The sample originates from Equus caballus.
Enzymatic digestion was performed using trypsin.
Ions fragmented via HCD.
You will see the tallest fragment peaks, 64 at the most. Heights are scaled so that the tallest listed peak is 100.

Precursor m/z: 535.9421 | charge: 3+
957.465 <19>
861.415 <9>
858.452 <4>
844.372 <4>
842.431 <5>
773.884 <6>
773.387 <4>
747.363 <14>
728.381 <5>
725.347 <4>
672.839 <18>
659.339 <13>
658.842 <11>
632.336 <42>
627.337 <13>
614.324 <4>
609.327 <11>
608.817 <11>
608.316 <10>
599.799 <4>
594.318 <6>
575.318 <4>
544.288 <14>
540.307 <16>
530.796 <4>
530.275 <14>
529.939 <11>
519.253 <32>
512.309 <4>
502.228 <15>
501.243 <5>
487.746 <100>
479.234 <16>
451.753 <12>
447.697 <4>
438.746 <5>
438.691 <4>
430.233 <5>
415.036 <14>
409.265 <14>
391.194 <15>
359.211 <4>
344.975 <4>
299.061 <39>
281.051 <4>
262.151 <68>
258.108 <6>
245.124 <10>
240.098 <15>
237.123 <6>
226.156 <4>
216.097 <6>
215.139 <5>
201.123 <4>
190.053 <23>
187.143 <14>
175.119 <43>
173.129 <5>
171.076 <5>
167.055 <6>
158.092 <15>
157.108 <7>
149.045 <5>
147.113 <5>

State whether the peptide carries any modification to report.
No, none to report.

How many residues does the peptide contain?
Peptide length = 13 residues.

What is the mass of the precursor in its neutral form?
In daltons, 1604.804, from (m/z − 1.00728) × 3.

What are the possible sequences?
RRLMSTNDLQESR
Estimated confidence: 99%

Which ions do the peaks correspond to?
157.108: b2²⁺
158.092: y1-NH3
175.119: y1
216.097: internal-TN
240.098: internal-QE-H2O
245.124: y2-NH3
258.108: internal-QE
262.151: y2
391.194: y3
409.265: b3-NH3
430.233: b7²⁺
479.234: b8-NH3²⁺
487.746: b8²⁺
501.243: y4-H2O
502.228: y4-NH3
519.253: y4
529.939: precursor-H2O³⁺
530.275: precursor-H2O³⁺ M+1
540.307: b4-NH3
544.288: b9²⁺
599.799: b10-NH3²⁺
608.316: b10²⁺
608.817: b10²⁺ M+1
614.324: y5-H2O
627.337: b5-NH3
632.336: y5
672.839: b11²⁺
728.381: b6-NH3
747.363: y6
842.431: b7-NH3
844.372: y7-NH3
957.465: b8-NH3

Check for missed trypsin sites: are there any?
Missed cleavage count: 2; located after R1 and R2.

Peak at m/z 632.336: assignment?
m/z 632.336 represents y5, namely the last 5 residues (LQESR), charge 1+.

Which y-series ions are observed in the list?
y1, y2, y3, y4, y5 and y6.

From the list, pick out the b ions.
b2, b7, b8, b9, b10 and b11.